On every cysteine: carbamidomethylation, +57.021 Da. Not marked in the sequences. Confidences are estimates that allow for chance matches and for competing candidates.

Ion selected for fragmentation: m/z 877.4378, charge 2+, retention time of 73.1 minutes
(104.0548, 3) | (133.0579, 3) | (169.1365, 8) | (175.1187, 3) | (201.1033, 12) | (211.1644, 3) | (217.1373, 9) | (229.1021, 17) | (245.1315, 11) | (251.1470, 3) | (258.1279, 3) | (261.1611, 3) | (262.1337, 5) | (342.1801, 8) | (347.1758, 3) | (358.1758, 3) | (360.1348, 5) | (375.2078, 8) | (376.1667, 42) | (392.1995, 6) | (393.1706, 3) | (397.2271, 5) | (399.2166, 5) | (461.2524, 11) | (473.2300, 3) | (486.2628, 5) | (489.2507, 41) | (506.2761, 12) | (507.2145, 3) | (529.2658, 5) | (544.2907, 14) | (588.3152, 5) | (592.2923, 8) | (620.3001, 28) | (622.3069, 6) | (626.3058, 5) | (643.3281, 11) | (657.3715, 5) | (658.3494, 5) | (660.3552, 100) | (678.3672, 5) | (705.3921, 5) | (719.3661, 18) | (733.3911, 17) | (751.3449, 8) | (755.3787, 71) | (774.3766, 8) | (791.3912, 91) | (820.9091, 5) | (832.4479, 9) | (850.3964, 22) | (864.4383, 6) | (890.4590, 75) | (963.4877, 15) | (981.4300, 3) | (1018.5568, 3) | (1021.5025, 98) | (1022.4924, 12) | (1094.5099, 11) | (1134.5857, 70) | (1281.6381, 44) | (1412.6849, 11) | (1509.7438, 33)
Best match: LMPMFLMVMPGMISR (firm)
Mods: none | Molecular formula: C78H132N18O17S5 | Precursor mass error: -0.6 ppm | Explained intensity: 80% | Bond coverage: 11 of 14 | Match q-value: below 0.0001 | Species: Mus musculus | Precursor neutral mass: 1752.861 Da
Assignments: 104.0548 = immonium M | 175.1187 = y1 | 217.1373 = a2 | 229.1021 = int. MP | 245.1315 = b2 | 261.1611 = int. FL | 342.1801 = b3 | 376.1667 = int. PMF | 392.1995 = int. MFL | 473.2300 = b4 | 489.2507 = y4-NH3 | 506.2761 = y4 | 620.3001 = b5 | 643.3281 = y6-NH3 | 660.3552 = y6 | 719.3661 = int. PMFLMV | 733.3911 = b6 | 755.3787 = y13++ | 774.3766 = y7-NH3 | 791.3912 = y7 | 820.9091 = y14++ | 890.4590 = y8 | 963.4877 = b8 | 1021.5025 = y9 | 1094.5099 = b9 | 1134.5857 = y10 | 1281.6381 = y11 | 1412.6849 = y12 | 1509.7438 = y13

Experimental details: The sample was taken from Mus musculus. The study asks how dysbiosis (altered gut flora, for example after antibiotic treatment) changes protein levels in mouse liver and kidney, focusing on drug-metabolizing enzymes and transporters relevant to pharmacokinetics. Sample details: material: kidney. Protein digestion was performed with trypsin. Instrument = TripleTOF 5600.